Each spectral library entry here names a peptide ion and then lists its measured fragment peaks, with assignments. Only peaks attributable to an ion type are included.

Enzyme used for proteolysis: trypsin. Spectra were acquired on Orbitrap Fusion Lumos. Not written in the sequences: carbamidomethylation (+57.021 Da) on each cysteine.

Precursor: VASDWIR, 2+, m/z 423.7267
112.087/3 [immonium R-NH3],143.118/50 [a2],159.092/12 [immonium W],171.113/23 [b2]
175.119/31 [y1],240.134/3 [b3-H2O],258.146/3 [b3],271.177/9 [y2-NH3]
288.203/9 [y2],302.114/3 [internal-DW],355.162/2 [b4-H2O],389.146/8 [internal-SDW]
460.184/3 [internal-ASDW],474.282/67 [y3],572.283/2 [y4-NH3],589.307/14 [y4]
658.331/2 [y5-H2O],659.318/2 [y5-NH3],676.340/100 [y5],729.367/14 [y6-H2O]
747.377/83 [y6]
P(correct): 99%